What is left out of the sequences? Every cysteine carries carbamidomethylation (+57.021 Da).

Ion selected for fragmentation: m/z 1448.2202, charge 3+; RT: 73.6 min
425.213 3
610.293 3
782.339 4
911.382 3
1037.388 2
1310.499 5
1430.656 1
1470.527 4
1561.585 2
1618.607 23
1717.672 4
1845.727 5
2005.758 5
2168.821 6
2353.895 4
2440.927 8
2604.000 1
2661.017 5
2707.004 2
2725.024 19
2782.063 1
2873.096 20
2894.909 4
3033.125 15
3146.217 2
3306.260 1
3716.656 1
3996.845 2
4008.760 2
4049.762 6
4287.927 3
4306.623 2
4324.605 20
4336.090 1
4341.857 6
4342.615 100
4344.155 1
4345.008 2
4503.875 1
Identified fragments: 425.213 is y3, 610.293 is y5, 782.339 is y7, 911.382 is y8, 1561.585 is y13, 1618.607 is y14, 1717.672 is y15, 1845.727 is y16, 2005.758 is y17, 2168.821 is y18, 2353.895 is y20, 2440.927 is y21, 2604.000 is y22, 2661.017 is y23, 2873.096 is y25, 3033.125 is y26, 3146.217 is y27, 3306.260 is y28, 1037.388 is b9, 1310.499 is b11, 1470.527 is b12, 2725.024 is b23, 2782.063 is b24, 2707.004 is b23-H2O, 4342.615 is precursor
Potential peptides:
1. CVVDEGDFDCICPDGYSGQYCQVGPDDCYEGDGQSYR: 99%
Formula: C178H252N48O70S5 | Calculated monoisotopic mass: 4341.6238 Da | Share of listed intensity explained: 82% | Cleavages seen: 18 of 36 | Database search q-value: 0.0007 | Residues whose order the peaks leave open: C1-D9, P13-D14, G18-Q19, P25-Y29, G31-D32, G33-Q34, S35-R37

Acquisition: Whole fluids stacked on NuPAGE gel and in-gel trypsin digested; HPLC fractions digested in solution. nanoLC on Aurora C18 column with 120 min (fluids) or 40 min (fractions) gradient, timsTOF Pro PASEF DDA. Enzymatic digestion was performed using trypsin. Which instrument? timsTOF Pro.